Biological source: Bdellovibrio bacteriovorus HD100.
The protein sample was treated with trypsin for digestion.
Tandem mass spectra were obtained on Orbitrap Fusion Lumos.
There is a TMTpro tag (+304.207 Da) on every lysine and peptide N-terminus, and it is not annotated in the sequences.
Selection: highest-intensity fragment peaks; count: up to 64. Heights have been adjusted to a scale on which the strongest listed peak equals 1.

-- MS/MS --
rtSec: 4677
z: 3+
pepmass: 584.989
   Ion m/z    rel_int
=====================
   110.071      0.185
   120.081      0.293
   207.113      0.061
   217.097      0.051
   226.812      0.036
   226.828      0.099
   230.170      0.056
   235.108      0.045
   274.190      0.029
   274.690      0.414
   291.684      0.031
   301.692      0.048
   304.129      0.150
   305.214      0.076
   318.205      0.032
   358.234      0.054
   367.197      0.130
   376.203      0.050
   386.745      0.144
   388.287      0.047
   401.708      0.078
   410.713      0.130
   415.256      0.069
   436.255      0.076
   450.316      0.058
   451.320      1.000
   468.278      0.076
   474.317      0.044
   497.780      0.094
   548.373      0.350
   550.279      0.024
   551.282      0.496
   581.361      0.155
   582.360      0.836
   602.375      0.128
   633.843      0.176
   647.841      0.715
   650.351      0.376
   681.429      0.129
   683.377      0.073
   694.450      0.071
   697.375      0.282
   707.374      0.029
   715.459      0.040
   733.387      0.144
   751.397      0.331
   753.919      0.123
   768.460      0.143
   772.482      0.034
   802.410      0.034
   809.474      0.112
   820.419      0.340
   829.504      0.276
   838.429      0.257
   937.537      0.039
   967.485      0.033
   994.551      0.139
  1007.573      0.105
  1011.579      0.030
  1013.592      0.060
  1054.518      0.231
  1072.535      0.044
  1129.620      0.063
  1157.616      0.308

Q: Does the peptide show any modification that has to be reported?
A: No, there is none to report.

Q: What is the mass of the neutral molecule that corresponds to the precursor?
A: In daltons, 1751.945, from (m/z − 1.00728) × 3.

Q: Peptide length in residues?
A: Peptide length = 10 residues.

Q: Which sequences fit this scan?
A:
- MDVTSFSVMK 99%

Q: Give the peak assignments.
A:
120.081: immonium F
207.113: int(SF-CO)
217.097: int(SF-H2O)
235.108: int(SF)
291.684: y_2^2+
305.214: tag ion
436.255: b_1
451.320: y_1
551.282: b_2
582.360: y_2
650.351: b_3
681.429: y_3
733.387: b_4-H2O
751.397: b_4
768.460: y_4
820.419: b_5-H2O
838.429: b_5
967.485: b_6-H2O
1054.518: b_7-H2O
1072.535: b_7
Further peaks fit a co-eluting peptide: YLLDQGYHVIPVSPK [z=4] - y_2 548.373, b_2 581.361, b_3 694.450, b_4 809.474, b_5 937.537, b_6 994.551, b_7 1157.616